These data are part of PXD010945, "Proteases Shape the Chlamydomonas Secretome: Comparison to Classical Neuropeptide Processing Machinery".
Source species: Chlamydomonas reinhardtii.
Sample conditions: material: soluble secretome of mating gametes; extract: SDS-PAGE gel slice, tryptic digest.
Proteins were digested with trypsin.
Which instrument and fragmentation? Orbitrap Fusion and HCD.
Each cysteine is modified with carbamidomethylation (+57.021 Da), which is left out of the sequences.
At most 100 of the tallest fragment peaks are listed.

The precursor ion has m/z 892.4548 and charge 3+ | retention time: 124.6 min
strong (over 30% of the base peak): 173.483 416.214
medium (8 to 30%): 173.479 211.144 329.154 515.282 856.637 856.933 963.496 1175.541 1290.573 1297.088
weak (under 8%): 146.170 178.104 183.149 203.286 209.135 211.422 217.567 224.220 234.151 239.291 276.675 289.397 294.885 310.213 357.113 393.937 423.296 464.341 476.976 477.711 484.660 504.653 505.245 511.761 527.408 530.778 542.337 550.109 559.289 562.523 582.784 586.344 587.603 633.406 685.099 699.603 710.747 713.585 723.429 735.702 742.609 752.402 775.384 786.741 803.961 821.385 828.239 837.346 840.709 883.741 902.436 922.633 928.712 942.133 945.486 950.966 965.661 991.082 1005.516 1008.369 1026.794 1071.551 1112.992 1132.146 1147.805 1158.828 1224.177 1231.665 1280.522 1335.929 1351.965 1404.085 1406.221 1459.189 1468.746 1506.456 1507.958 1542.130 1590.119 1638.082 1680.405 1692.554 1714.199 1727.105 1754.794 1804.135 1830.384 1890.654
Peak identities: 416.214 y_4 | 515.282 y_5 | 775.384 b_7-H2O | 856.933 y_16^2 | 945.486 b_9-H2O | 963.496 b_9 | 1175.541 y_11 | 1290.573 y_12
Possible sequences:
- M(ox)TNGLLFGLPIVLDTDSEDIVPGDK - possible
Observed mass: 2674.343 Da